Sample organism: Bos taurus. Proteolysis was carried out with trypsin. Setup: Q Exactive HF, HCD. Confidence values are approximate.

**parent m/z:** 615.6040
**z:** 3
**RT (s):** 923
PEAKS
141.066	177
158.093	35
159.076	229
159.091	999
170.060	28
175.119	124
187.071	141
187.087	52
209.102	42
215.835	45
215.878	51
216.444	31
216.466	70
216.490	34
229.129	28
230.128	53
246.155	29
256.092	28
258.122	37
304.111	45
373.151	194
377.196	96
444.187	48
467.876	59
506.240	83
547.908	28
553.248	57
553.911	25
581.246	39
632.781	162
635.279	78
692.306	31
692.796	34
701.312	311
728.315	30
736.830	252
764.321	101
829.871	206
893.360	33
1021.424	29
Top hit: GEWAHSRQEEEEMAR
Reliability: 99%
Molecular formula: C75H113N25O28S; Calculated monoisotopic mass: 1843.7908 Da; Mass error: -0.3 ppm; Matched intensity: 84%; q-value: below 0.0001; Source protein: Chromogranin-A (CHGA, P05059); Position in protein: 290-304; Observed mass: 1843.790 Da
Annotated peaks: Imm-W 159.091, y11^2 701.312, y12^2 736.830, a2 159.076, y13^2 829.871, b3 373.151, y10^2 632.781, b2 187.071, y1 175.119, y6 764.321, y3 377.196, y4 506.240, y5 635.279, a5 553.248, WA-CO internal 230.128, b4 444.187, AH internal 209.102, b5 581.246, WA internal 258.122, y1-NH3 158.093, y11-NH3^2 692.796, y7 893.360, y11-H2O^2 692.306, y12-NH3^2 728.315, y8 1021.424, y2 246.155, y2-NH3 229.129